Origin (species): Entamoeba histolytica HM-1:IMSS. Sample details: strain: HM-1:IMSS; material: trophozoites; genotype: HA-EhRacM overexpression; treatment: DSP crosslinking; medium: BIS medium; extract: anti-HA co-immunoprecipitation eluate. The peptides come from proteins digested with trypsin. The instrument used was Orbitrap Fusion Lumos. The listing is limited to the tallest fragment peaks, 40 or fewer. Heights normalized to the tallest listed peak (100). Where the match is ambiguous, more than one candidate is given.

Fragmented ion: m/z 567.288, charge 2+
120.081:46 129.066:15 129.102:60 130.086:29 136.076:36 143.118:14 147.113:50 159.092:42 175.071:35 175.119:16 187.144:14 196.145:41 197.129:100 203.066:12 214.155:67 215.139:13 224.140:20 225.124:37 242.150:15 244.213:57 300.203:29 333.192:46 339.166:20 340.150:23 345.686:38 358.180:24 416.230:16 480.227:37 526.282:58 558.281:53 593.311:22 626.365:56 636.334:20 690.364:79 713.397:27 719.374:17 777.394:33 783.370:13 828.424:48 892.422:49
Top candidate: QLDSPLM(ox)WK, probability 99%
Modifications: oxidation on M7
Elemental formula: C51H80N12O15S
Calculated mass: 1132.5587 Da
Bond coverage: 7 of 8
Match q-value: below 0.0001
Species: Entamoeba histolytica
Measured neutral mass: 1132.561 Da
Order taken from the database: Q1-L2
Fragment annotation: [(147.113, "y1 +K"), (333.192, "y2 +W"), (480.227, "y3 +M(ox)"), (593.311, "y4 +L"), (690.364, "y5 +P"), (345.686, "y5++"), (777.394, "y6 +S"), (892.422, "y7 +D"), (242.150, "b2 +QL"), (129.102, "y1-H2O"), (130.086, "y1-NH3"), (416.230, "y3-CH4SO"), (626.365, "y5-CH4SO"), (713.397, "y6-CH4SO"), (828.424, "y7-CH4SO"), (224.140, "b2-H2O"), (225.124, "b2-NH3"), (339.166, "b3-H2O"), (340.150, "b3-NH3"), (636.334, "b6-H2O"), (783.370, "b7-H2O"), (214.155, "a2"), (558.281, "prec-H2O++"), (175.071, "internal DS-CO"), (203.066, "internal DS"), (358.180, "internal PLM(ox)"), (159.092, "immonium W")]